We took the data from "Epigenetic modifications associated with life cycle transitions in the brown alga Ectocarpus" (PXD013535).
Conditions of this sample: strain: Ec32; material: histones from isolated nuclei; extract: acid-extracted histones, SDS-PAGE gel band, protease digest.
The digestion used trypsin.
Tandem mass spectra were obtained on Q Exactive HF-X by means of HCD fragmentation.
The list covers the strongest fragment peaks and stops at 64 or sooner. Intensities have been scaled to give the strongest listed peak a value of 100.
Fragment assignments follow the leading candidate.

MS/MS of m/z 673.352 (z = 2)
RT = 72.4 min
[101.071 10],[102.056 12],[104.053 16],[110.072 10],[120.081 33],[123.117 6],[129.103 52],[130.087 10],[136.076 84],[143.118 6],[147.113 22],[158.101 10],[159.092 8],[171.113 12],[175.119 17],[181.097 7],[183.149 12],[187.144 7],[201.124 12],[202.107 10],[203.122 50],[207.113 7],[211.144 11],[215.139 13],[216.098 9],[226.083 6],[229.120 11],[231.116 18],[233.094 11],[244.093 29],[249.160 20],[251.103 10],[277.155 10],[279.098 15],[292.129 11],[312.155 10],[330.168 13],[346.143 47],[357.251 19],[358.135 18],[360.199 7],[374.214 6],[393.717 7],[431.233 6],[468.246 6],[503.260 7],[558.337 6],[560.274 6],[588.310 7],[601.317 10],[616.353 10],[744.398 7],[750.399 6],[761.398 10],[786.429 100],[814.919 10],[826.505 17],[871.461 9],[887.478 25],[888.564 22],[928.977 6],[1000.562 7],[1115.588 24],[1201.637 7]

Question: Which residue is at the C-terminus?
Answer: Arginine, R.

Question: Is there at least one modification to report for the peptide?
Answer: Negative.

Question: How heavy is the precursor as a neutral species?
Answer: 1344.689 Da, which is the difference m/z − 1.00728 multiplied by 2.

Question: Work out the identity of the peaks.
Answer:
175.119 → y1 +R
374.214 → y4 +AAG
558.337 → y6 +AI
786.429 → y8 +PM
393.717 → y8++
887.478 → y9 +T
1000.562 → y10 +L
1115.588 → y11 +D
231.116 → b2 +MV
346.143 → b3 +D
560.274 → b5 +LT
203.122 → a2
312.155 → internal DLT-H2O
330.168 → internal DLT
104.053 → Imm-M

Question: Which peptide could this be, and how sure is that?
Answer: MVDLTPMAIAAGR
Certainty: very high

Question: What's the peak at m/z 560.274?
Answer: It is b5 at m/z 560.274: the first 5 residues (MVDLT), charge 1+.

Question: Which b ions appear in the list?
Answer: b2, b3 and b5.

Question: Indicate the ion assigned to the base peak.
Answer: The peak at m/z 786.429 belongs to y8, i.e. the last 8 residues (PMAIAAGR), charge 1+.

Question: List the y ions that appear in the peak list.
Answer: y1, y4, y6, y8, y9, y10 and y11.